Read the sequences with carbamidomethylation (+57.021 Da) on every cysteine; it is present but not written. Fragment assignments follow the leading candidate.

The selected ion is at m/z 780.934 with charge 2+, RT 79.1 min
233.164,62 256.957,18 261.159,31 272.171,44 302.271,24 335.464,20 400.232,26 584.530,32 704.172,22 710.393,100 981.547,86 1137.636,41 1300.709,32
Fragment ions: y2 +PR (272.171); y4 +GA (400.232); y8 (710.393); y10 +K[+72.0211]A (981.547); y12 +GV (1137.636); y13 +Y (1300.709); b2 +LF (261.159); a2 (233.164)
Suggested sequence: LFYGVK[+72.0211]AGPGVGAPR, 40%; else something else, 60%

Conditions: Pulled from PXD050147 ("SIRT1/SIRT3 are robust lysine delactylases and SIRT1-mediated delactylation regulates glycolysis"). Sample origin: Homo sapiens. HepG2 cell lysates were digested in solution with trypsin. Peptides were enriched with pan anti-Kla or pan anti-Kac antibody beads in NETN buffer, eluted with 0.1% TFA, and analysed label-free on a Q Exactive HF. Recorded for this sample: strain: HepG2; material: cells; health: hepatoblastoma; genotype: SIRT1 knockout; extract: lysine lactylation peptide enrichment (pan anti-Kla). Cleaved with trypsin. Recorded with HCD fragmentation (instrument: Q Exactive HF).